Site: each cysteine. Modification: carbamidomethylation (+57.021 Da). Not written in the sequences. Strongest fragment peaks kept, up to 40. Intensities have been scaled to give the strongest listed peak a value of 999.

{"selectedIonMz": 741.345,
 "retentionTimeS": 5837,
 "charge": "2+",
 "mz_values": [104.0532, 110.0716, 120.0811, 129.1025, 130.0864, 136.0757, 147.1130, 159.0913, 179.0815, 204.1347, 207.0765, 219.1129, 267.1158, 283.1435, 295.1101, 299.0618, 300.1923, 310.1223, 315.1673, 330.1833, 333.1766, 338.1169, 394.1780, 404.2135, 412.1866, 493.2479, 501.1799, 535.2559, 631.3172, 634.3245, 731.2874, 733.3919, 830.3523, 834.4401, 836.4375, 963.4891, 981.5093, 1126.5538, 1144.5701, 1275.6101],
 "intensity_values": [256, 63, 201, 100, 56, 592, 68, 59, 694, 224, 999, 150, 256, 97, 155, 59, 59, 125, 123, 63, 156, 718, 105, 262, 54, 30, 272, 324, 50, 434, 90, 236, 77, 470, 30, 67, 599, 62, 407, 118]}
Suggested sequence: [+43.0058]-YMYFTVVMAEGK
Estimated confidence: 99%
Theoretical neutral mass: 1480.6731 Da
Observed mass: 1480.675 Da
Peak identities:
y1 147.1130
y2 204.1347
y3 333.1766
y4 404.2135
y5 535.2559
y6 634.3245
y7 733.3919
y8 834.4401
y9 981.5093
y10 1144.5701
y11 1275.6101
b1 207.0765
b2 338.1169
b3 501.1799
y1-H2O 129.1025
y1-NH3 130.0864
y3-H2O 315.1673
y9-H2O 963.4891
y10-H2O 1126.5538
b5-H2O 731.2874
b6-H2O 830.3523
a1 179.0815
a2 310.1223
int. MY-CO 267.1158
int. MY 295.1101
int. TVV 300.1923
int. VVM 330.1833
int. YFT-H2O 394.1780
int. YFT 412.1866
imm. M 104.0532
imm. F 120.0811
imm. Y 136.0757

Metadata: The sample was prepared from Homo sapiens. Sample details: strain: U2OS; treatment: hydroxyurea; time: 24 h; extract: His10-SUMO-2 conjugate purification (denaturing). Cleaved with trypsin. The fragmentation method was HCD.